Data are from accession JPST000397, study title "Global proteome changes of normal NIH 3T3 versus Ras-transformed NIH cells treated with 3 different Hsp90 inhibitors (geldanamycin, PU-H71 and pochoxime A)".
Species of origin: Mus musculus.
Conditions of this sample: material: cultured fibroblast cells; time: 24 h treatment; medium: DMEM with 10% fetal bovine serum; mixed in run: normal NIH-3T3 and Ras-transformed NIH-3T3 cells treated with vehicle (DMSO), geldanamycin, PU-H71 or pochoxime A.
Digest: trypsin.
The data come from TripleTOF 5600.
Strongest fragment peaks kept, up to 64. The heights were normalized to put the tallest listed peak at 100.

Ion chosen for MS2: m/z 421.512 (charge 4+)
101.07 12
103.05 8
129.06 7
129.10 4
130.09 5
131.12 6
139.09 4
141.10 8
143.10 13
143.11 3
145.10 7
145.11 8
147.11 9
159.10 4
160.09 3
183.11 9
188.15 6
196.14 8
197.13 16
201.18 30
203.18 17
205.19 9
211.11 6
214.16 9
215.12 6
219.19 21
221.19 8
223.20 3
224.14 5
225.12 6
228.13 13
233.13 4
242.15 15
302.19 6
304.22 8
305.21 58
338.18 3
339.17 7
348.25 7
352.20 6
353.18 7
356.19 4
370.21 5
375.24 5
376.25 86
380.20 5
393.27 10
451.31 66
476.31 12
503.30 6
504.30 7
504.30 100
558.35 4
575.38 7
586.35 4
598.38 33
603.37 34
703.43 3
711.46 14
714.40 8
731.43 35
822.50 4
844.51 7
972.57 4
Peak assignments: b(2) 504.30, b(1) 376.25, y(1) 451.31, whole tag 305.21, b(4) 731.43, b(3) 603.37, y(2) 598.38, int. QL 242.15, y(3) 711.46, int. QV 228.13, a(2) 476.31, int. QL-CO 214.16, b(4)-NH3 714.40, b(5) 844.51, a(1) 348.25, a(3) 575.38, int. QLQ 370.21, b(6) 972.57, b(3)-NH3 586.35, y(4)-NH3 822.50, a(4) 703.43
Suggested sequence: [iTRAQ8plex]-AQVQLQLFK[iTRAQ8plex] (99%)
Modified residues: an iTRAQ 8-plex tag on the N-terminus and an iTRAQ 8-plex tag on K9; Formula: C64[13C]14H131N19[15N]2O19; Monoisotopic mass: 1682.0340 Da; Explained intensity: 61%; Backbone bonds with an ion: 8 of 8; Protein match: Structural maintenance of chromosomes protein 1A (Smc1a, Q9CU62); Location: 219-227; Species: Mus musculus; Precursor neutral mass: 1682.019 Da; Order not shown by the fragments: none